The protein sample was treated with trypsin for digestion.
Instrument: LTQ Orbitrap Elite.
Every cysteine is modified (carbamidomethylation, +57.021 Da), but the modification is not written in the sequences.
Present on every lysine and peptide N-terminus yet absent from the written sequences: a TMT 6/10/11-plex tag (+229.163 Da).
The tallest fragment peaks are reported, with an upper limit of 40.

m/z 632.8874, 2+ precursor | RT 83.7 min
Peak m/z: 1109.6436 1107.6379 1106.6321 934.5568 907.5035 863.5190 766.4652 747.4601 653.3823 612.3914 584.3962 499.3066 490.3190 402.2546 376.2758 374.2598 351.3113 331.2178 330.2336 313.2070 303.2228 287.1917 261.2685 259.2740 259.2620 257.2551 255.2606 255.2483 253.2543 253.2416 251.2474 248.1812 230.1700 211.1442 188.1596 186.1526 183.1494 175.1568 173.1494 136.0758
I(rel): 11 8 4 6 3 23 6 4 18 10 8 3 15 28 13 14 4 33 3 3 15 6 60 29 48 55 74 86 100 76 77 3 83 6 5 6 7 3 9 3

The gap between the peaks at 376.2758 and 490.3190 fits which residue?
They sit 114.0432 apart, and that matches asparagine (N) (residue mass 114.0429).

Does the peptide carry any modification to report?
None to report.

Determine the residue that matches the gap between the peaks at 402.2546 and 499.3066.
Peak-to-peak difference 97.0520; matches proline (P), residue mass 97.0528.

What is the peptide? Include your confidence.
TAPLYNK (prob. 0.99)

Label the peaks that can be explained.
- 376.2758: y1+
- 490.3190: y2+
- 653.3823: y3+
- 766.4652: y4+
- 863.5190: y5+
- 934.5568: y6+
- 331.2178: b1+
- 402.2546: b2+
- 499.3066: b3+
- 612.3914: b4+
- 303.2228: a1+
- 374.2598: a2+
- 584.3962: a4+
- 136.0758: immonium Y
- 230.1700: whole tag